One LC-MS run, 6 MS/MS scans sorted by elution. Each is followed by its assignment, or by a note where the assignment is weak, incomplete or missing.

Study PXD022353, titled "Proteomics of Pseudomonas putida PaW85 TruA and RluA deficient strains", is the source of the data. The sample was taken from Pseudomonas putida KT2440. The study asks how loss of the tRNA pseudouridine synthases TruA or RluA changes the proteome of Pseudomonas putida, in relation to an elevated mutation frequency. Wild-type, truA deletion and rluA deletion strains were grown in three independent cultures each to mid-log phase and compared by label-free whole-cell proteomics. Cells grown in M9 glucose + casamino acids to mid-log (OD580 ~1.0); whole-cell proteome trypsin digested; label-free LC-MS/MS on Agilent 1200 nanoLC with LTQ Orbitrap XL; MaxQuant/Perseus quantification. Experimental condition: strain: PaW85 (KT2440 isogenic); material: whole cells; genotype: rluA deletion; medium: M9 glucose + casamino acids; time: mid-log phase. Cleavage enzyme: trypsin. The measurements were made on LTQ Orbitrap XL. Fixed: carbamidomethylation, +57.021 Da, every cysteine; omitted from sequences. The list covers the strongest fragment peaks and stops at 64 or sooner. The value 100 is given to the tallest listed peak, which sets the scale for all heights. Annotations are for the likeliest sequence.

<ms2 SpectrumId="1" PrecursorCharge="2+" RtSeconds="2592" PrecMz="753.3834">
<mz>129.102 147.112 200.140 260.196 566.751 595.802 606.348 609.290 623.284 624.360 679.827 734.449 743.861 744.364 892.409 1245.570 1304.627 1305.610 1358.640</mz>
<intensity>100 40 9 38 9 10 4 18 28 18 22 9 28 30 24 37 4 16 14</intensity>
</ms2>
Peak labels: [(147.112, "y1"), (260.196, "y2"), (595.802, "y11++"), (1305.610, "y12"), (200.140, "b2"), (566.751, "b11++"), (1245.570, "b12"), (623.284, "b12++"), (1358.640, "b13"), (679.827, "b13++"), (129.102, "y1-H2O"), (744.364, "precursor-NH3++")]
Plausible peptides:
1. AKDGDDRTDSAILK selected as M+1 [0.85]
2. something unlisted [0.15]

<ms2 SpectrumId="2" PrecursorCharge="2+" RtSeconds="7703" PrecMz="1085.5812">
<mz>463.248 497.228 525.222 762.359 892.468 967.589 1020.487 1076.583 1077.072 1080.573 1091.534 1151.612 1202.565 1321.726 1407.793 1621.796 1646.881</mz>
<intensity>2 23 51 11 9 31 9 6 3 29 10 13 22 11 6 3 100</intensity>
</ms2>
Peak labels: [(463.248, "y4"), (762.359, "y7"), (1202.565, "y12"), (967.589, "b9"), (1407.793, "b14")]
Plausible peptides:
1. GSVVRLEIIPASNAPSDQTSK selected as M+1 [0.60]
2. something unlisted [0.40]

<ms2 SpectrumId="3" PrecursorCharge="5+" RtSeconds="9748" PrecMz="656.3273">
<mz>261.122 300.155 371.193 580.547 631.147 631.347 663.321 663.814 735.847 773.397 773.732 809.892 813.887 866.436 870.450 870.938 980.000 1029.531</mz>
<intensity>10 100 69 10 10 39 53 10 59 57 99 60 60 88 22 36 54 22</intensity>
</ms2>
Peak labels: [(809.892, "y14++"), (866.436, "y15++"), (980.000, "y17++"), (1029.531, "y18++"), (773.397, "y20+++"), (300.155, "b3"), (371.193, "b4"), (261.122, "internal-PY"), (773.732, "y20+++ M+1")]
Plausible peptides:
1. DALAIEGSDSPYVNILVARPDNKDSDDMKK selected as M+1 [0.60]
2. something unlisted [0.40]

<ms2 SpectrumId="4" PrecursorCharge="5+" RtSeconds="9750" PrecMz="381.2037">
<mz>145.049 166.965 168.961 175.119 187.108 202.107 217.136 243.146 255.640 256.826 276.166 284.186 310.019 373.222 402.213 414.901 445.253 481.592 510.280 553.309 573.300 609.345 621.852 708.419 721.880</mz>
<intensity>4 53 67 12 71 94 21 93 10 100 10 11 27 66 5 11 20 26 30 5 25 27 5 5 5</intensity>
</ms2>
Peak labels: [(175.119, "y1"), (276.166, "y2"), (373.222, "y3"), (510.280, "y4"), (255.640, "y4++"), (609.345, "y5"), (708.419, "y6"), (553.309, "y9++"), (621.852, "y10++"), (414.901, "y10+++"), (721.880, "y12++"), (481.592, "y12+++"), (217.136, "a2")]
Plausible peptides:
1. MLDVAEHFLHVVHPTR selected as M+1 [0.99]

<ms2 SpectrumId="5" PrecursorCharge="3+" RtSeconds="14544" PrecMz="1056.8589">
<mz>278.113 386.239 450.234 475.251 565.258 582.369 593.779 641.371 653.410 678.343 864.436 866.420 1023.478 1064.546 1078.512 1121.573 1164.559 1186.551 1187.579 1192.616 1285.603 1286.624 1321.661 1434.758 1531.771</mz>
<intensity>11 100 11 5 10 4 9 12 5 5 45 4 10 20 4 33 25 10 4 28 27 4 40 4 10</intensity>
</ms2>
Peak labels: [(450.234, "y4"), (565.258, "y5"), (678.343, "y6"), (864.436, "y8"), (1064.546, "y10"), (1121.573, "y11"), (1192.616, "y12"), (1321.661, "y13"), (1434.758, "y14"), (1023.478, "b12"), (1186.551, "b13"), (593.779, "b13++"), (1285.603, "b14"), (1531.771, "b16")]
Plausible peptides:
1. GAHGVAISSDGAYVFVSNIEAGTVSVIDTSSR selected as M+2 [0.85]
2. something unlisted [0.15]

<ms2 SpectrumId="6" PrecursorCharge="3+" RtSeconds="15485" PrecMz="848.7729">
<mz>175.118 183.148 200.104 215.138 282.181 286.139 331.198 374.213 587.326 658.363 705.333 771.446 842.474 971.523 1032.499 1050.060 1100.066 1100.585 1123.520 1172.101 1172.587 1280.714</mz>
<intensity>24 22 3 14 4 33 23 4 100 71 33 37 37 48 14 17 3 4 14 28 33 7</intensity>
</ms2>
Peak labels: [(175.118, "y1"), (374.213, "y3"), (587.326, "y6"), (658.363, "y7"), (771.446, "y8"), (842.474, "y9"), (971.523, "y10"), (1280.714, "y13"), (200.104, "internal-AQ")]
Plausible peptides:
1. MEQDYNALVAAGPLVEALAGGVAQR selected as M+1 [0.85]
2. something unlisted [0.15]